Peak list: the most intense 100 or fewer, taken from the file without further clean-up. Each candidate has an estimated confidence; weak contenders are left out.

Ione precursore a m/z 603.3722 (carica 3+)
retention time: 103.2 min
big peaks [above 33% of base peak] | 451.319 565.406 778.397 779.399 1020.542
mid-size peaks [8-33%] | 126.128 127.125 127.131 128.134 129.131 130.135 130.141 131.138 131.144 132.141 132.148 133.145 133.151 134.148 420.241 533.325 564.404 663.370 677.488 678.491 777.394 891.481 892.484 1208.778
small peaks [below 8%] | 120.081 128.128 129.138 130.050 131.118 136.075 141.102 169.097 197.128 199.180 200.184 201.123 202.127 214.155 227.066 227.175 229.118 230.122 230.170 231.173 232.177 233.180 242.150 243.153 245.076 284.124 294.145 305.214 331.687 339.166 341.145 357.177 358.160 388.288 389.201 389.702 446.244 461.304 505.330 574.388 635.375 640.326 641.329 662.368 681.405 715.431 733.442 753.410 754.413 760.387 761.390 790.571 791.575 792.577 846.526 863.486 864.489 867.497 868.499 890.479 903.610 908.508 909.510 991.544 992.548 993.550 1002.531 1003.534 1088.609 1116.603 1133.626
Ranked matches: {"(tmtpro)-DLEDLQILIK(tmtpro)": 0.99}
Calculated monoisotopic mass: 1807.0952 Da; Precursor mass error: -0.2 ppm; Intensity explained: 43%; Protein match: Aconitate hydratase, mitochondrial (Aco2, Q9ER34); Residues: 578-587; Protein's organism: Rattus norvegicus
Matched peaks:
mz,ion
451.319,y1
777.394,b4
564.404,y2
533.325,b2
127.131,reporter
128.134,reporter
131.138,reporter
133.145,reporter
130.135,reporter
131.144,reporter
129.131,reporter
132.148,reporter
420.241,b1
134.148,reporter
132.141,reporter
130.141,reporter
133.151,reporter
126.128,reporter
127.125,reporter
677.488,y3
128.128,reporter
129.138,reporter
662.368,b3
305.214,intact tag
890.479,b5
790.571,y4
357.177,int DLQ
505.330,a2
358.160,int LED

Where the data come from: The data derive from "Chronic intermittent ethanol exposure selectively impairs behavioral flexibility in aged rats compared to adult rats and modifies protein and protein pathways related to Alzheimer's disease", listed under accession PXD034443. The origin of the sample is Rattus norvegicus. Digestion protease: trypsin. The mass spectrometer was Q Exactive HF.